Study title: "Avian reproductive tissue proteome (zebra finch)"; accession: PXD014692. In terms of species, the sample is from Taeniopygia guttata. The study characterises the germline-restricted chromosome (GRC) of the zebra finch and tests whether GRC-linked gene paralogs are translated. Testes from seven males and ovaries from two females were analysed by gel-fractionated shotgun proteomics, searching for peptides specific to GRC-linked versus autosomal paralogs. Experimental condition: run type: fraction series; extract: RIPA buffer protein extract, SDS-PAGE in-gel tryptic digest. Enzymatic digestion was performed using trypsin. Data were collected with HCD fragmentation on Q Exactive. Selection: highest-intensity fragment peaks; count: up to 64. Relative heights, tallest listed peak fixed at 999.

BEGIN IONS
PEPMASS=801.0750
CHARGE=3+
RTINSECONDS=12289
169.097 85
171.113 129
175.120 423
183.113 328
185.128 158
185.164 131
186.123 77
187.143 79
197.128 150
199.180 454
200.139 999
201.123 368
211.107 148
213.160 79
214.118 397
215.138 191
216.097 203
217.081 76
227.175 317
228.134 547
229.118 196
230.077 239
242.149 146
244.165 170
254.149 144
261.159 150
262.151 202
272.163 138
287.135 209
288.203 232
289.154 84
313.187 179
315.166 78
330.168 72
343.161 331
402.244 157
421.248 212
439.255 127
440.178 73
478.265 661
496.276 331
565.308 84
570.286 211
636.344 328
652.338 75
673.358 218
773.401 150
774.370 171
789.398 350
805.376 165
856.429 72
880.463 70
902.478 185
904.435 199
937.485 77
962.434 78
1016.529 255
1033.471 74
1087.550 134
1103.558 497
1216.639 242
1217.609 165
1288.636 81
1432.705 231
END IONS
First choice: NLDNLSQALSELSNLH(+15.99)AYNLR - 0.75; or anything else - 0.25
Labelled peaks:
- y1, 175.120
- internal-LS-H2O, 183.113
- internal-AL, 185.128
- a2, 200.139
- internal-LS, 201.123
- b2-NH3, 211.107
- internal-SQ, 216.097
- internal-SE, 217.081
- b2, 228.134
- internal-LD, 229.118
- internal-DN, 230.077
- internal-SQA, 287.135
- y2, 288.203
- internal-QAL, 313.187
- a3, 315.166
- internal-LSE, 330.168
- b3, 343.161
- y3, 402.244
- b4-NH3, 440.178
- y4, 565.308
- b5, 570.286
- y5, 636.344
- y11²⁺, 673.358
- y13²⁺, 773.401
- y6, 789.398
- b8, 856.429
- y7, 902.478
- y8, 1016.529
- y19²⁺, 1087.550
- y9, 1103.558
- y10, 1216.639
- y12, 1432.705